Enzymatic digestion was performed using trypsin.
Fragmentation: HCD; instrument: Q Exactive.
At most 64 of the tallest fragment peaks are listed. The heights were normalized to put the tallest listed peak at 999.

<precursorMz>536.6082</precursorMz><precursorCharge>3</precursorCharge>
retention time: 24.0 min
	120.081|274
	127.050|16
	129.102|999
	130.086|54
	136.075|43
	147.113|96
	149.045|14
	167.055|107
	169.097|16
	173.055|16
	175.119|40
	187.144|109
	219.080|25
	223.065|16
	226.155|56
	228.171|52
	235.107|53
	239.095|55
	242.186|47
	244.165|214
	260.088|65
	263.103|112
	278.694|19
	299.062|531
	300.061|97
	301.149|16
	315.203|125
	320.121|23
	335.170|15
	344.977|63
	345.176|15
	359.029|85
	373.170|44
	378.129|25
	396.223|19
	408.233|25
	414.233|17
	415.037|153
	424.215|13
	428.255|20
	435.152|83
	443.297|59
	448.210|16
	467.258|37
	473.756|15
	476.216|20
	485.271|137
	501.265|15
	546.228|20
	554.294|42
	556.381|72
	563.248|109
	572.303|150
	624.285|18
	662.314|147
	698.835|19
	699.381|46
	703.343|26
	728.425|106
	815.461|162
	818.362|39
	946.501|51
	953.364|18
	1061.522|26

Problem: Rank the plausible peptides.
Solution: VKGDFDMSGDLKAPK
How sure: 0.99

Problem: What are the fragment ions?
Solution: 120.08 = F immonium | 129.10 = y1-H2O | 130.09 = y1-NH3 | 147.11 = y1 | 226.16 = y2-H2O | 228.17 = b2 | 244.17 = y2 | 260.09 = internal SGD | 278.69 = y5^2 | 301.15 = internal KGD | 315.20 = y3 | 320.12 = internal GDF | 373.17 = internal SGDL | 378.13 = internal DFD | 408.23 = y8^2 | 414.23 = internal GDLK | 435.15 = internal GDFD | 443.30 = y4 | 473.76 = y9^2 | 556.38 = y5 | 662.31 = b6 | 728.43 = y7 | 815.46 = y8 | 946.50 = y9 | 1061.52 = y10

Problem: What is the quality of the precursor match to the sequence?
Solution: Compared with the calculated m/z (536.6081), the error amounts to +0.2 ppm.